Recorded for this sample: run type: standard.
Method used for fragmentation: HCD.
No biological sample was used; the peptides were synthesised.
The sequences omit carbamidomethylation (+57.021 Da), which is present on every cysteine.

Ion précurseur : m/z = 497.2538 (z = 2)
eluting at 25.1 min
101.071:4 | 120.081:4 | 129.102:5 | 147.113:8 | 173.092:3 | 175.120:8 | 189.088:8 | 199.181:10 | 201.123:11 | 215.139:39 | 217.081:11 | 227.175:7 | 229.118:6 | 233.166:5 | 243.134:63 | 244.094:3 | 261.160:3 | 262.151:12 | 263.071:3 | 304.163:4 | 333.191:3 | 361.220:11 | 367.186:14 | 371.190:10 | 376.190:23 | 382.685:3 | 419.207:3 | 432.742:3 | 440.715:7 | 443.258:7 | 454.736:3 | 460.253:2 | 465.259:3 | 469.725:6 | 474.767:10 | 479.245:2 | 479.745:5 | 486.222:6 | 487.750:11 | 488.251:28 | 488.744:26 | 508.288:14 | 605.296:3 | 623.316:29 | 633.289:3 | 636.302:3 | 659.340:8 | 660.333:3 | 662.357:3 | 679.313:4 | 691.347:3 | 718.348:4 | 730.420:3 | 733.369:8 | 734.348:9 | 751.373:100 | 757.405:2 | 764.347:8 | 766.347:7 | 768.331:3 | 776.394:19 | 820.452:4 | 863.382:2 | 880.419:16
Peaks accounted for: 101.071: imm. Q, 120.081: imm. F, 175.120: y1, 215.139: a2, 243.134: b2, 244.094: int QD, 262.151: y2, 361.220: y3, 367.186: y6-H2O++, 371.190: b3, 376.190: y6++, 440.715: y7++, 486.222: b4, 488.251: parent-H2O++, 488.744: parent-NH3++, 508.288: y4, 605.296: a5, 623.316: y5, 633.289: b5, 733.369: y6-H2O, 734.348: y6-NH3, 751.373: y6, 863.382: y7-NH3, 880.419: y7
Call: LEQDFVSR (confident, 99%)
Elemental formula: C43H68N12O15
Mass error: +0.3 ppm
Explained intensity: 67%
Bond coverage: 7 of 7
Residues whose order the peaks leave open: none